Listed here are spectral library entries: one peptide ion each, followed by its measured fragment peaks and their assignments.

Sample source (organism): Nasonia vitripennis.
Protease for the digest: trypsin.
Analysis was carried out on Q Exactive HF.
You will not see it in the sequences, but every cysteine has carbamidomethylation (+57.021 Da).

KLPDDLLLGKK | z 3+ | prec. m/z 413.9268
86.10 100 (immonium L/I)
101.07 5
101.11 1 (a1)
102.05 4
104.05 1
107.05 1
110.07 8
112.09 1
120.08 56
129.07 4
129.10 49 (y1-H2O)
130.07 4
130.09 11 (y1-NH3)
136.08 17
143.12 17
147.11 22 (y1)
155.08 1
157.13 13
159.08 1
159.09 2
170.06 5
171.11 8
173.09 2
173.13 4
175.12 14
177.10 12
183.11 3
183.15 1
185.09 1
185.13 8
185.16 3
186.12 9
187.14 5
197.13 3
197.16 3
199.18 9
200.14 3
201.12 7
205.10 2
213.09 1
215.14 4
219.15 4
223.16 2 (y4^2+)
226.12 1
226.15 1
227.18 4
229.12 2
233.17 3
239.08 3
240.13 3
242.15 3
242.19 3 (b2)
244.16 9
246.18 2
249.16 3
251.15 1
258.14 1
260.20 5
275.21 2 (y2)
300.15 14
301.19 2
302.51 3
328.11 5 (internal PDD)
332.23 9 (y3)
344.98 3
361.24 2
374.21 4
386.15 8
405.21 1
428.75 1
430.24 2
441.20 5 (internal LPDD)
445.31 17 (y4)
451.26 1 (y8^2+)
473.28 4
474.34 8
479.27 4
498.31 2
499.80 9 (y9^2+)
520.28 3
551.29 3 (b5-H2O)
552.28 1 (b5-NH3)
554.28 3 (internal PDDLL)
558.40 7 (y5)
569.29 7 (b5)
570.30 3
577.33 3
581.35 2
603.34 4
612.39 3
620.36 2
621.35 10
641.33 5
654.39 2
665.35 3 (b6-NH3)
682.37 5 (b6)
769.46 2
786.51 1 (y7)
884.48 4
901.54 2 (y8)
Assignment confidence: high

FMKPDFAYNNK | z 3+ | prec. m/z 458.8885
102.00 2
103.05 2
104.05 2 (immonium M)
110.07 14
116.02 2
120.08 100 (immonium F)
129.10 74 (y1-H2O)
129.11 2
130.09 19 (y1-NH3)
133.04 19
136.08 20 (immonium Y)
139.09 2
144.01 3
147.11 15 (y1)
157.10 2
158.09 1
175.11 2
175.12 2
185.09 2 (internal PD-CO)
186.09 2
199.11 1
201.12 2
203.12 14
207.11 4 (internal AY-CO)
213.07 5
213.09 4 (internal PD)
216.13 2
226.12 2
231.15 2
234.12 1
234.14 12
235.11 2 (internal AY)
241.06 1
244.13 2 (y2-NH3)
244.17 2
251.12 11 (a2)
258.09 1
260.14 4 (internal MK)
261.16 8 (y2)
278.11 4 (internal YN)
301.11 1
310.15 1 (b5^2+)
317.64 1
341.14 1
341.18 1
347.23 6
358.17 4 (y3-NH3)
360.15 5 (internal PDF)
369.69 5
370.18 1 (y6-NH3^2+)
375.20 12 (y3)
378.13 1
383.68 2 (b6^2+)
405.87 2
431.20 11
462.25 2
472.22 2
484.72 5 (y8^2+)
488.25 2 (internal KPDF)
497.21 2
506.20 4
515.21 8
516.26 2
516.77 1
521.23 2 (y4-NH3)
530.80 2
538.26 23 (y4)
548.77 2 (y9^2+)
549.27 2 (y9^2+ iso1)
554.26 1
559.29 2
559.78 8
577.28 5
587.83 1
594.25 2
608.30 8
609.30 12 (y5)
619.29 5 (b5)
633.36 11
638.35 2
724.35 11
725.34 2
756.37 5 (y6)
766.35 5 (b6)
772.33 2
773.32 1
837.40 1 (b7)
861.41 4
869.38 2
871.39 2 (y7)
968.45 20 (y8)
989.56 2
Assignment confidence: high

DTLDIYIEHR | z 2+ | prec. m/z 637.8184
98.06 7
101.07 8
102.06 12 (immonium E)
110.07 33 (immonium H)
115.09 7
120.08 81
126.06 17
129.10 100
130.07 7
130.09 26
131.08 16
136.08 54 (immonium Y)
141.10 6
143.12 18
147.11 46
157.13 11
159.08 21
159.09 8
169.10 8
171.11 27
173.09 8
173.13 8
175.12 36 (y1)
183.11 8
183.15 8
185.09 9
185.13 10
185.16 12
187.14 11
189.09 19 (a2)
191.12 17
195.11 6
197.13 9
199.07 11 (b2-H2O)
199.18 11
200.14 8
201.09 14
201.12 20
207.11 7
213.09 7
215.14 10
217.08 26 (b2)
219.11 12
226.12 8
228.13 25
229.12 15
234.14 6
235.11 7
244.17 10
260.20 13
285.19 6
286.10 27
292.16 7
299.17 9
312.18 12 (y2)
330.17 8 (b3)
398.24 10
399.19 13
402.76 16
441.22 9 (y3)
445.19 21 (b4)
460.74 19
504.24 7
507.72 9
509.26 67
529.78 7 (y8^2+)
552.33 7
553.30 7
554.30 19 (y4)
557.79 51
620.28 8
627.31 32
629.32 7
643.29 7
668.82 7
699.84 10
707.31 8
710.39 8
716.39 8
717.37 41 (y5)
756.37 11
758.39 7
763.44 46
763.72 7
764.06 7
804.51 24
806.37 10
806.94 10
830.45 18 (y6)
845.45 14
875.55 8
876.53 14
909.55 7
919.46 11
920.47 28
945.47 28 (y7)
973.51 12
990.56 15
1017.51 18
1058.56 11 (y8)
Assignment confidence: fairly high

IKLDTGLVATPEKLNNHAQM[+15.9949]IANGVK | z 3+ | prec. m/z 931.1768
216.10 9
242.19 83 (b2)
270.18 49 (internal GLV)
303.20 22 (y3)
337.26 10 (b3-H2O)
341.22 23 (internal GLVA)
355.20 11 (internal PEK)
355.27 59 (b3)
357.21 9 (internal KLD)
385.20 21
387.19 21 (internal LDTG)
417.24 22 (y4)
430.27 20
458.26 9 (internal KLDT)
468.24 10
470.30 45 (b4)
486.25 33
488.28 29 (y5)
500.27 27
535.79 11
571.34 24 (b5)
599.34 9
601.36 10 (y6)
628.36 21 (b6)
668.35 10
684.40 10
741.45 47 (b7)
812.47 10
840.52 50 (b8)
850.77 32 (y24^3+)
855.43 9
858.46 34 (y16-CH4SO^2+)
872.14 9
872.48 18
876.45 21 (y8)
883.48 10
888.47 11
890.46 74 (y16^2+)
893.48 38 (y25^3+)
894.13 22
904.17 28
904.49 20
908.99 10 (y17-CH4SO^2+)
909.51 16
909.84 56 (precursor-CH4SO^3+)
911.55 18 (b9)
912.52 9
919.48 10
925.16 26 (precursor-H2O^3+)
925.51 43 (precursor-NH3^3+)
926.48 29
940.98 46 (y17^2+)
944.49 26
947.48 24 (y9)
967.50 9 (y18-H2O^2+)
967.98 19 (y18-NH3^2+)
976.50 100 (y18^2+)
993.51 10
994.04 34 (y19-CH4SO^2+)
1012.61 38 (b10)
1026.03 71 (y19^2+)
1027.52 18
1029.53 9
1050.56 10
1051.09 10
1070.58 48
1071.57 19
1079.09 21 (y21-CH4SO^2+)
1082.57 28 (y20^2+)
1084.54 10 (y10)
1085.54 18
1102.59 18 (y21-NH3^2+)
1111.09 51 (y21^2+)
1111.59 88 (y21^2+ iso1)
1112.57 16
1121.59 10
1129.60 28
1141.13 19
1153.11 10 (y22-NH3^2+)
1153.59 27
1161.62 58 (y22^2+)
1167.54 9
1178.61 9
1187.12 23 (y23-CH4SO^2+)
1187.64 39
1195.62 9
1211.10 28
1219.13 61 (y23^2+)
1235.64 17
1238.69 9 (b12)
1243.67 49 (y24-CH4SO^2+)
1266.65 11 (y24-H2O^2+)
1267.15 30 (y24-NH3^2+)
1268.64 9
1275.67 91 (y24^2+)
1312.63 10 (y12)
1316.66 36
1317.64 21
1425.72 12 (y13)
1779.90 20 (y16)
Assignment confidence: high